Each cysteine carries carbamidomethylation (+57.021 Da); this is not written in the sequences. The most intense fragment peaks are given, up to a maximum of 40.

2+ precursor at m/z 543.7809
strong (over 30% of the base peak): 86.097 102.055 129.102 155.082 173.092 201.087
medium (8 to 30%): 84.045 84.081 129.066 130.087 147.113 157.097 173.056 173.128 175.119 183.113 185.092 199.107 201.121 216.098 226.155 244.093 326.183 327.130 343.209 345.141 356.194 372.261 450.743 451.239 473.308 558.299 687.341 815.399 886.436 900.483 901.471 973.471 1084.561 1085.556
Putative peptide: ISAGAESQPAR (prob. 0.99)
Molecular formula: C44H75N15O17; Calculated monoisotopic mass: 1085.5465 Da; Precursor error: +0.7 ppm; Share of listed intensity explained: 40%; Bonds covered: 7 of 10; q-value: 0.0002; Measured neutral mass: 1085.547 Da; Order taken from the database: G4-A5, S7-Q8, P9-A10
Annotated peaks:
175.119	y1 +R
343.209	y3 +PA
558.299	y5 +SQ
687.341	y6 +E
815.399	y8 +GA
886.436	y9 +A
973.471	y10 +S
201.121	b2 +IS
326.183	y3-NH3
183.113	b2-H2O
173.128	a2
216.098	SAG internal
327.130	ESQ-H2O internal
345.141	ESQ internal
84.045	immonium E-H2O
86.097	immonium L/I
102.055	immonium E
Probably co-isolated: AEDGATPSPSNETPKK, charge 3, m/z 543.60; its peaks: y1 147.113, b2 201.087, y3 372.261, y4 473.308, y8 900.483, y10 1084.561

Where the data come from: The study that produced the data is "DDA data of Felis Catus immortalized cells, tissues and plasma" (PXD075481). The sample comes from Felis catus. Enzymatic digestion was performed using trypsin. How were the spectra acquired? On Q Exactive HF, using HCD.